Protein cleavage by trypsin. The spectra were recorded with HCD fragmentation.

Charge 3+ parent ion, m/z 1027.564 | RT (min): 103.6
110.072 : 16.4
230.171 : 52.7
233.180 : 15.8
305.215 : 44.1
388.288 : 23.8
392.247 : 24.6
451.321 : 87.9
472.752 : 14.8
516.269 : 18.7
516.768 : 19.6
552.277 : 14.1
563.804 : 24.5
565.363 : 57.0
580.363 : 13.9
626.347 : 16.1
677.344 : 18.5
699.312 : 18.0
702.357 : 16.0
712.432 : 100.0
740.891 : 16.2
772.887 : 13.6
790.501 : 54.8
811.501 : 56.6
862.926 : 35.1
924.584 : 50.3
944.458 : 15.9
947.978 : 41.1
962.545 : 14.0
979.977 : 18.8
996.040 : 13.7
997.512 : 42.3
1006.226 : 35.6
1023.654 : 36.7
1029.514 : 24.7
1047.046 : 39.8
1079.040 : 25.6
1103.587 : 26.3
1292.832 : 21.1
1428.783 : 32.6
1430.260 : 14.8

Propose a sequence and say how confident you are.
{"[TMTpro]-SC[Carbamidomethyl]M[Oxidation]PSNK[TMTpro]DEDGLVVLVFNK[TMTpro]": "99%"}

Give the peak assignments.
- 451.321: y1+ +K[TMTpro]
- 565.363: y2+ +N
- 712.432: y3+ +F
- 811.501: y4+ +V
- 924.584: y5+ +L
- 1023.654: y6+ +V
- 1292.832: y9+ +GLV
- 392.247: b1+ +[TMTpro]-S
- 552.277: b2+ +C[Carbamidomethyl]
- 699.312: b3+ +M[Oxidation]
- 772.887: b8++
- 979.977: b12++
- 1029.514: b13++ +V
- 1079.040: b14++ +V
- 1006.226: prec-CH4SO+++
- 305.215: tag ion

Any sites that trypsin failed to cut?
1, on the C-terminal side of K7.

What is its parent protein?
Nucleoporin p54 (NUP54, Q7Z3B4, Homo sapiens), residues 179 to 197.